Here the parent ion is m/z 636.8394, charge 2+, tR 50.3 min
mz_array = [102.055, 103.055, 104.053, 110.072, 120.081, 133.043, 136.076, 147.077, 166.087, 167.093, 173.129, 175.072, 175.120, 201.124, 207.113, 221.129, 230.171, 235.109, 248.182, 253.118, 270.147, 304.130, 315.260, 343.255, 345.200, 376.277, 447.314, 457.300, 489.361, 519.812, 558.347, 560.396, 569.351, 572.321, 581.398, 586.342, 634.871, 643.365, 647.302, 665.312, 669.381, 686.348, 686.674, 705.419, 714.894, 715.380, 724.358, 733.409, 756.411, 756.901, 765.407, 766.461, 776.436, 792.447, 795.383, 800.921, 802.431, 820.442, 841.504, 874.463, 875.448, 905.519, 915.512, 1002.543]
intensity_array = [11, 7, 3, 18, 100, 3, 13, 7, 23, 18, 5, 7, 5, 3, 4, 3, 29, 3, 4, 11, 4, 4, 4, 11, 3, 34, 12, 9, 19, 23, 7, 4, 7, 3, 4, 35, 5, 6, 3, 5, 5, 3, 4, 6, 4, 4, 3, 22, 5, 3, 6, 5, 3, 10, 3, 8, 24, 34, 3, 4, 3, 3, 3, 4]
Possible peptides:
1. (+229.16)-INEFSISSF - secure
Modifications: a TMT 6/10/11-plex tag on the N-terminus; Calculated monoisotopic mass: 1271.6601 Da; Share of listed intensity explained: 56%; Backbone bonds with an ion: 7 of 8; Order not fixed by the main ion series: I6-S7
Fragment assignments: imm(F) (120.081) | b3 (586.342) | b5 (820.442) | intact tag (230.171) | b5-H2O (802.431) | y1 (166.087) | b4 (733.409) | imm(E) (102.055) | y2 (253.118) | b1 (343.255) | a5 (792.447) | b2 (457.300) | internal SS (175.072) | internal SS-CO (147.077) | a3 (558.347) | a4 (705.419) | internal SI-CO (173.129) | a1 (315.260) | b7-H2O (1002.543) | y2-H2O (235.109) | internal SI (201.124) | b6-H2O (915.512)

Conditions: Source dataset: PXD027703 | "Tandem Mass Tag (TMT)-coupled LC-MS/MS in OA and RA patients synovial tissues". Sample source (organism): Homo sapiens. Experimental condition: run type: fraction series; material: synovial tissue; mixed groups: rheumatoid arthritis pools and osteoarthritis pools; extract: high pH reversed-phase peptide fraction. Digested with trypsin. Instrument: Q Exactive; fragmentation: HCD.